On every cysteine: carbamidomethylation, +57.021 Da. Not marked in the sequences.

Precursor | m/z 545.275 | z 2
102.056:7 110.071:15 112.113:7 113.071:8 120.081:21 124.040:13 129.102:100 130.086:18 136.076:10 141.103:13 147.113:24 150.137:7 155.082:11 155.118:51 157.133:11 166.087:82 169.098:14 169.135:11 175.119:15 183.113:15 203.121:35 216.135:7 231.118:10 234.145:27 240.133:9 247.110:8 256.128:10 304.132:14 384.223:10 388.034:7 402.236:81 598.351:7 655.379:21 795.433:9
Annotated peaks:
ion	m/z
y1	147.113
y2	234.145
y4	402.236
y7	655.379
b2	247.110
b3	304.132
y1-H2O	129.102
y1-NH3	130.086
y2-H2O	216.135
y4-H2O	384.223
b2-CH4SO	183.113
b3-CH4SO	240.133
PAS internal	256.128
Top hit: VM[Oxidation]GMGPVPASK (prob. 75%) or VMGM[Oxidation]GPVPASK (prob. 20%)
Same sequence; the site is what is uncertain.
Protein's organism: Cupriavidus necator

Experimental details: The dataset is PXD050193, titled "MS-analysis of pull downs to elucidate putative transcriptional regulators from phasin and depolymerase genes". In terms of species, the sample is from Cupriavidus necator H16. Experimental condition: strain: Re2058/pCB113 (derived from H16); material: promoter pull-down eluate from crude protein extract; medium: mineral salts medium with canola oil and urea; treatment: promoter DNA pull-down. The peptides come from proteins digested with trypsin. Spectra from Q Exactive HF. The software merged each recognised isotope cluster into one peak at charge 1.